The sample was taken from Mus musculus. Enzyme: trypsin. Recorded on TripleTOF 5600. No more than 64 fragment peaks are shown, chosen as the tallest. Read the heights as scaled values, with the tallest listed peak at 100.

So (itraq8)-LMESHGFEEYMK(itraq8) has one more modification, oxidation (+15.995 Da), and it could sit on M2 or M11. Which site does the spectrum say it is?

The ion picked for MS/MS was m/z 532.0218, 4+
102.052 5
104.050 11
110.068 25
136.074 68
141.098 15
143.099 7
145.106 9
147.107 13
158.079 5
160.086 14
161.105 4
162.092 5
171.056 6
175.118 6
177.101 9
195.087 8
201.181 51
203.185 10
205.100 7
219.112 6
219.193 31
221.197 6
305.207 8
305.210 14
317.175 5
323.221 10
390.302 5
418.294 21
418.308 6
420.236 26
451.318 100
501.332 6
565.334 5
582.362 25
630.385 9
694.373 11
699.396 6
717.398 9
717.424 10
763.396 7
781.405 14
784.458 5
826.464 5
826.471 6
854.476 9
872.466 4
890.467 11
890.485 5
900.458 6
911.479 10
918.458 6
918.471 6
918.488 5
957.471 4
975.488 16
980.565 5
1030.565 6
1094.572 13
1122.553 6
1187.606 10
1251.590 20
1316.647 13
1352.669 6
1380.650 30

The site of modification is M2; the peptide is (itraq8)-LM(ox)ESHGFEEYMK(itraq8). Agreement with y2 at 582.362, b8 at 1251.590 and b9 at 1380.650 is found for M2 but not for M11.

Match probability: 90%
Assignments:
ion	m/z
M immonium	104.050
H immonium	110.068
Y immonium	136.074
int HG	195.087
whole tag	305.210
a1	390.302
b1	418.294
y1	451.318
b2-64	501.332
b2	565.334
y2	582.362
b3	694.373
b4-18	763.396
b4	781.405
a5	890.467
b5-18	900.458
b5	918.471
b6-18	957.471
b6	975.488
b7	1122.553
b8-64	1187.606
b8	1251.590
b9-64	1316.647
b9	1380.650